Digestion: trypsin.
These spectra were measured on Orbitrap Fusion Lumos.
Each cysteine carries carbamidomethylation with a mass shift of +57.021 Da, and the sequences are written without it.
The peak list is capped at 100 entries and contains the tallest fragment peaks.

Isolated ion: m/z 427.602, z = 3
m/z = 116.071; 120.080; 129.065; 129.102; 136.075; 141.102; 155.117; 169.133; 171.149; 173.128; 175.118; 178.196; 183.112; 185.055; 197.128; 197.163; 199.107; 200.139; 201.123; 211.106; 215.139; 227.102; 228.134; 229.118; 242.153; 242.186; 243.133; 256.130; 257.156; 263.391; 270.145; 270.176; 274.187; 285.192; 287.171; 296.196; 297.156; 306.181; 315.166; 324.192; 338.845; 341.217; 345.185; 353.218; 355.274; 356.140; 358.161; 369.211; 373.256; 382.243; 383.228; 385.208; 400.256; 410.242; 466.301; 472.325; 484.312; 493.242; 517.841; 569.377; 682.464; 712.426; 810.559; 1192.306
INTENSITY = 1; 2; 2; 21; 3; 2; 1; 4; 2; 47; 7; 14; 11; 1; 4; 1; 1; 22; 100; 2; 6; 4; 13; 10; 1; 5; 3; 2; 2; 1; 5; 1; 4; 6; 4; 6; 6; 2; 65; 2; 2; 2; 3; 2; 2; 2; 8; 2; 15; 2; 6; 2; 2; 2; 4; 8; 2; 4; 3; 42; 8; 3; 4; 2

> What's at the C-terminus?
R, that is, arginine.

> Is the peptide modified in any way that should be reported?
Negative.

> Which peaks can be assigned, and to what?
y1 (175.118); y2 (274.187); y3 (373.256); y4 (472.325); y5 (569.377); y5 2+ (285.192); y6 (682.464); y7 (810.559); b2 (229.118); b3 (358.161); b6 (712.426); y9-H2O 2+ (517.841); b2-H2O (211.106); a2 (201.123); PV-CO internal (169.133); PV internal (197.128); LE-CO internal (215.139); IK internal (242.186); LE internal (243.133); PVV internal (296.196); LEIK internal (484.312)

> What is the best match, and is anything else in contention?
DLEIKIPVVVR [very strong]

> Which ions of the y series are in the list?
y1, y2, y3, y4, y5, y6 and y7.

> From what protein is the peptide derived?
Succinate--CoA ligase [ADP-forming] subunit beta, mitochondrial (SUCLA2, Q9P2R7), residues 397 to 407.

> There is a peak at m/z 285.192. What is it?
You are looking at y5 2+ at m/z 285.192, which corresponds to the last 5 residues (PVVVR), charge 2+.